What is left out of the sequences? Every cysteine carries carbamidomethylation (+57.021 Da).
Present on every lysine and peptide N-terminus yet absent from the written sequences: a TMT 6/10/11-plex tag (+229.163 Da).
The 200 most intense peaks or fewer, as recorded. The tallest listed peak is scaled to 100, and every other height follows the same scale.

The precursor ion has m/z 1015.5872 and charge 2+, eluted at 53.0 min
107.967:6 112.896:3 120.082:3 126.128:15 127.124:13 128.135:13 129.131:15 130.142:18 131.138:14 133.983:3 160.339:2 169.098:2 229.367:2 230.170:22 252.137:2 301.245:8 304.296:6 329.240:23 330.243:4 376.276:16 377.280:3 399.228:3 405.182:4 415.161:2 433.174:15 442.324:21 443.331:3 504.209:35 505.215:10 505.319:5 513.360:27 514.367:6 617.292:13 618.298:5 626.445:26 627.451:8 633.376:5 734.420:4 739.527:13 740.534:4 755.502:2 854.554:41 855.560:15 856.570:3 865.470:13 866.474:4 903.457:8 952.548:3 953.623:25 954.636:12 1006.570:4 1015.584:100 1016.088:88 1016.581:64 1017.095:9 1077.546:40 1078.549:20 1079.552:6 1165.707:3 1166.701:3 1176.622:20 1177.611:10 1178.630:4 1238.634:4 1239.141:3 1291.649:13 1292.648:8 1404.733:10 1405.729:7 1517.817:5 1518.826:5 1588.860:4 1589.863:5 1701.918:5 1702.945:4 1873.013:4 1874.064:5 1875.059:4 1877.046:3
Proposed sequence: VLALLDVPDMTQEK (secure)
Formula: C85[13C]8H158N18[15N]2O27S | Monoisotopic mass: 2029.1535 Da | Precursor error: +3.1 ppm | Matched intensity: 74% | Cleavages seen: 12 of 13 | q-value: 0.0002 | Protein's organism: Rattus norvegicus
Annotated peaks: parent++ 1015.584, parent++ isotope 1016.088, b6 854.554, y7 1077.546, b3 513.360, b4 626.445, b7 953.623, b1 329.240, whole tag 230.170, b2 442.324, y7 isotope 1078.549, y8 1176.622, reporter ion 130.142, y1 376.276, reporter ion 126.128, reporter ion 129.131, b6 isotope 855.560, reporter ion 131.138, reporter ion 128.135, b5 739.527, y5 865.470, reporter ion 127.124, y9 1291.649, y10 1404.733, b4 isotope 627.451, y9 isotope 1292.648, a1 301.245, y10 isotope 1405.729, y7 2nd isotope 1079.552, b3 isotope 514.367, y12 isotope 1589.863, y13 1701.918, y11 isotope 1518.826, y2 505.319, y11 1517.817, y3 633.376, b1 isotope 330.243, y5 isotope 866.474, b5 isotope 740.534, y12 1588.860, y4 734.420, parent-H2O++ 1006.570, b6 2nd isotope 856.570, b9 1165.707, b9 isotope 1166.701, y1 isotope 377.280, b2 isotope 443.331

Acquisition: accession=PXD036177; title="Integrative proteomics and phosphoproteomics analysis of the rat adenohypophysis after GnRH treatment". Material from Rattus norvegicus was analysed. Recorded for this sample: material: adenohypophysis; multiplexed conditions: negative control and GnRH (gonadorelin) treated. The enzyme used for digestion was trypsin. Acquired on Q Exactive HF with HCD.